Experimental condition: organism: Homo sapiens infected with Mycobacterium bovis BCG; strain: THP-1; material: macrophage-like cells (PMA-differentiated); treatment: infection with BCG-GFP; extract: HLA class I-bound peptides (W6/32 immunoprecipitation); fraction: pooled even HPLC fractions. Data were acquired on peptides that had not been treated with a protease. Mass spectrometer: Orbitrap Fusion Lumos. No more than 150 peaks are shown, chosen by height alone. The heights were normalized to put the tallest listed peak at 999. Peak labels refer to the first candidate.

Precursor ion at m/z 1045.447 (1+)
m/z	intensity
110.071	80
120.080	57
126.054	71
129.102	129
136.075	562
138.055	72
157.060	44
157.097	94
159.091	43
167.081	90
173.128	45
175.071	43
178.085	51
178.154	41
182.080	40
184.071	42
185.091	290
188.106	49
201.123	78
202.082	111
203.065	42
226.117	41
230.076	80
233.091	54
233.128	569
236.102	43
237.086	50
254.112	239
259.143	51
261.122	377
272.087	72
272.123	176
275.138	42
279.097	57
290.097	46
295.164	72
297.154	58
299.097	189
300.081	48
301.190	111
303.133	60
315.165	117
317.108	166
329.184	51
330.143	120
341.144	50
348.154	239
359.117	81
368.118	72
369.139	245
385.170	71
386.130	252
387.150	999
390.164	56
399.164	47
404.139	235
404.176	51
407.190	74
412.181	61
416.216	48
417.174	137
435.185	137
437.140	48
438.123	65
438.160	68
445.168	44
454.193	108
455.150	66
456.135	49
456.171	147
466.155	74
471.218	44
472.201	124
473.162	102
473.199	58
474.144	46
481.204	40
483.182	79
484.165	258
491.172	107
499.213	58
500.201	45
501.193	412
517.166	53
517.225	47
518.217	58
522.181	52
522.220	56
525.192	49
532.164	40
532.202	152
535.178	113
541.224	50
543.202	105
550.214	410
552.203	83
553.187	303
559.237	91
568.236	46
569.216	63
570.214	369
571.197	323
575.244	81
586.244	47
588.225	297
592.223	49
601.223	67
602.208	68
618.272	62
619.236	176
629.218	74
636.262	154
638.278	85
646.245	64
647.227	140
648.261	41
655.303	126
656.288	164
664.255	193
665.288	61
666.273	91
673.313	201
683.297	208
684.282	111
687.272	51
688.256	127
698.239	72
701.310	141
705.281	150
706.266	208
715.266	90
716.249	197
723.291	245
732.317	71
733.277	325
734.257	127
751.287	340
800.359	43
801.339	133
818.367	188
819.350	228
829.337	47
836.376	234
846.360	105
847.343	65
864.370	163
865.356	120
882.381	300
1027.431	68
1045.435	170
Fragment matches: y1 +Y 182.080 | y2 +L 295.164 | y8 882.381 | b2 +YP 261.122 | b3 +S 348.154 | b4 +S 435.185 | b5 +D 550.214 | b6 +N 664.255 | b7 +S 751.287 | b8 +L 864.370 | y8-NH3 865.356 | b4-H2O 417.174 | b5-H2O 532.202 | b6-H2O 646.245 | b6-NH3 647.227 | b7-H2O 733.277 | b7-NH3 734.257 | b8-H2O 846.360 | b8-NH3 847.343 | a2 233.128 | a4 407.190 | a5 522.220 | a6 636.262 | a7 723.291 | a8 836.376 | p-H2O 1027.431 | int(PSS-H2O) 254.112 | int(SSD-H2O) 272.087 | int(PSS) 272.123 | int(SSD) 290.097 | int(NSL-H2O) 297.154 | int(SDN-H2O) 299.097 | int(NSL) 315.165 | int(SDN) 317.108 | int(PSSD) 387.150 | int(SSDN) 404.139 | int(PSSDN) 501.193 | int(PSSDNS) 588.225 | imm(Y) 136.075
Sequences that fit:
* YPSSDNSLY (99%)
Elemental formula: C46H64N10O18; Explained intensity: 45%; Bond coverage: 8 of 8; Source protein: Protein max (MAX, P61244); Location: 115-123; Observed mass: 1044.440 Da